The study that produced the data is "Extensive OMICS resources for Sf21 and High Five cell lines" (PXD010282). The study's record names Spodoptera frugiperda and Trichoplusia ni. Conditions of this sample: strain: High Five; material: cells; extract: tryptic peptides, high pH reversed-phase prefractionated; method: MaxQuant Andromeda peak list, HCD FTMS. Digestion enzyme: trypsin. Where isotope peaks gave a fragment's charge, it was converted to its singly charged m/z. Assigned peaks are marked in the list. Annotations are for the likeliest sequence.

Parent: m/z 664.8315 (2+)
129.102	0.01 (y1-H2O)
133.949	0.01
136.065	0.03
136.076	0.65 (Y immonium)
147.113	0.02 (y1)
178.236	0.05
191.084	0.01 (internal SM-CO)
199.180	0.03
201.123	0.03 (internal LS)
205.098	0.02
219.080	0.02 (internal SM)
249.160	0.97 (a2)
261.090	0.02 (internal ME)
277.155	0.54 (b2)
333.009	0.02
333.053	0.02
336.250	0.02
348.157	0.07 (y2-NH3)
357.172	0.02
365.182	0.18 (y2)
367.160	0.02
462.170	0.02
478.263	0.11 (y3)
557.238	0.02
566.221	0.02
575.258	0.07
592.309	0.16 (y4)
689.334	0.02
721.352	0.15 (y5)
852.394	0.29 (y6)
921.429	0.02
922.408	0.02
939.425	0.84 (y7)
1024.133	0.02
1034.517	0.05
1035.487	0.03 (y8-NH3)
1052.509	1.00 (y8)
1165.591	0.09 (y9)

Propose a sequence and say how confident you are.
YLLSMENLW[Dioxidation]K
Estimated confidence: 0.90